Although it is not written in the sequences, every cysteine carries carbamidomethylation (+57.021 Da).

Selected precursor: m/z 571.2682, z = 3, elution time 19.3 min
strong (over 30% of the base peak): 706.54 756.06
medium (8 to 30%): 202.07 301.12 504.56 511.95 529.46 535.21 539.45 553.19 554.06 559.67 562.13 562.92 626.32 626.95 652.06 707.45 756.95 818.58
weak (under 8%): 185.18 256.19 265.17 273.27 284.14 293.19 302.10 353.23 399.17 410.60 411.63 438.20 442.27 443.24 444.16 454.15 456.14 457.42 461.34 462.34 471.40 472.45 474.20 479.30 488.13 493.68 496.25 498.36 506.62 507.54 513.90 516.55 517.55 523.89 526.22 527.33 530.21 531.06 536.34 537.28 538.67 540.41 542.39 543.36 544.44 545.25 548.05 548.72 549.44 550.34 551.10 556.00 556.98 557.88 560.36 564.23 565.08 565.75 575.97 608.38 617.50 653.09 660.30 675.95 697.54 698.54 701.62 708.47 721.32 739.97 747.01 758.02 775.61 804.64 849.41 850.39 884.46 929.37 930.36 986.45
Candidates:
  SNVCTQTTDRSTWR, 99%
Elemental formula: C68H110N24O26S | Calculated monoisotopic mass: 1710.7744 Da | Precursor error: +4.9 ppm | Intensity explained: 42% | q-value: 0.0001 | Measured neutral mass: 1710.783 Da | Order not fixed by the main ion series: S1-N2, C4-T5, T7-R10, S11-R14
Assignments:
549.44	y4
511.95	y8²⁺
706.54	y11²⁺ +CTQ
756.06	y12²⁺ +V
202.07	b2 +SN
301.12	b3 +V
562.13	b5 +CT
284.14	b3-NH3
504.56	b9²⁺ or y12³⁺

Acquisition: Synthetic tryptic peptide pools, 1 h LC gradient, Orbitrap Fusion Lumos, DDA with HCD, ion trap CID, ETD fragmentation methods. Conditions of this sample: run type: standard; material: synthetic tryptic peptide pool. The experiment used CID for fragmentation. The fragment scans are low resolution (about ±0.5 m/z). Material: synthetic peptides.